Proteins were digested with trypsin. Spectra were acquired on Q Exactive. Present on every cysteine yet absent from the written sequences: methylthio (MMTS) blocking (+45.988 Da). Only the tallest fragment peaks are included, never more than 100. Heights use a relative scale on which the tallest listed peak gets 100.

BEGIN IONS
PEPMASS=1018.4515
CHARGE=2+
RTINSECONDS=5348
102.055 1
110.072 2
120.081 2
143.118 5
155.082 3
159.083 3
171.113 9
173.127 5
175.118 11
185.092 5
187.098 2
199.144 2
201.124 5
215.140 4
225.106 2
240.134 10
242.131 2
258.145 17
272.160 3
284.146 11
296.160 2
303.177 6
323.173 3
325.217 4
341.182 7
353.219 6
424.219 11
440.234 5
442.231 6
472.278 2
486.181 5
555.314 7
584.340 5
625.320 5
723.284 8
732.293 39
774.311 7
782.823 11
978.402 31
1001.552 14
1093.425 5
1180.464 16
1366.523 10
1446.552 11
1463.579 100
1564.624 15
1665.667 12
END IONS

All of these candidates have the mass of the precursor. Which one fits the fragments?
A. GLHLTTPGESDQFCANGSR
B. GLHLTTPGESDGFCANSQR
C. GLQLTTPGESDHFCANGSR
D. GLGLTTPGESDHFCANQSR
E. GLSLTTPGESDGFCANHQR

E fits best. Matched b and y fragment ions: 2 for A, 3 for B, 2 for C, 2 for D and 17 for E.

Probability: 99%
Ions assigned:
| m/z | ion |
|---|---|
| 102.055 | immonium E |
| 110.072 | immonium H |
| 120.081 | immonium F |
| 143.118 | a2 |
| 155.082 | int. PG |
| 171.113 | b2 |
| 173.127 | int. LS-CO |
| 175.118 | y1 |
| 201.124 | int. LS |
| 215.140 | int. LT |
| 240.134 | b3-H2O |
| 258.145 | b3 |
| 303.177 | y2 |
| 353.219 | b4-H2O |
| 440.234 | y3 |
| 472.278 | b5 |
| 486.181 | int. PGESD |
| 555.314 | b6-H2O |
| 625.320 | y5 |
| 723.284 | y13-H2O 2+ |
| 732.293 | y13 2+ |
| 774.311 | y6 |
| 782.823 | y14 2+ |
| 978.402 | y8 |
| 1093.425 | y9 |
| 1180.464 | y10 |
| 1366.523 | y12 |
| 1446.552 | y13-NH3 |
| 1463.579 | y13 |
| 1564.624 | y14 |
| 1665.667 | y15 |